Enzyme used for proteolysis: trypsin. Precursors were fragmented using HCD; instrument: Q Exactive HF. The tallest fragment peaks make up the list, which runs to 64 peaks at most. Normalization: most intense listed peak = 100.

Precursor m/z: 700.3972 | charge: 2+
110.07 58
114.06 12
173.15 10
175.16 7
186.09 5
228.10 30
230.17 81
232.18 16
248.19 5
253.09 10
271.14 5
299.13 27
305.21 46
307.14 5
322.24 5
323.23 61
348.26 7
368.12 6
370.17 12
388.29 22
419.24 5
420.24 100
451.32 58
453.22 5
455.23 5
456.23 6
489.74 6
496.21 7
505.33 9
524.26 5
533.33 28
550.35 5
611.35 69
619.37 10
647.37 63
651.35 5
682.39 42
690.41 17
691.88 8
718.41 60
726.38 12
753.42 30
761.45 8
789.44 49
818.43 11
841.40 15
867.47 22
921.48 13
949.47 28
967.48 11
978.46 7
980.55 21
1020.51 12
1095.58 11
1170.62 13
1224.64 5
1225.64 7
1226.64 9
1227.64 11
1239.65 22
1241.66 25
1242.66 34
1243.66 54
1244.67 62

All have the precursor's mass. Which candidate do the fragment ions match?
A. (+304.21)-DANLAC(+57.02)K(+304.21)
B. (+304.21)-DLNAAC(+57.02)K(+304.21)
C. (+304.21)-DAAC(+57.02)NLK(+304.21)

B, peptide (+304.21)-DLNAAC(+57.02)K(+304.21). Matched b and y fragment ions: 8 for A, 12 for B and 4 for C.

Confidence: near certain
Ions assigned: 186.09 is internal-NA; 305.21 is tag ion; 420.24 is b1; 451.32 is y1; 505.33 is a2; 533.33 is b2; 611.35 is y2; 619.37 is a3; 647.37 is b3; 682.39 is y3; 690.41 is a4; 691.88 is p-17(2+); 718.41 is b4; 753.42 is y4; 761.45 is a5; 789.44 is b5; 867.47 is y5; 921.48 is a6; 949.47 is b6; 980.55 is y6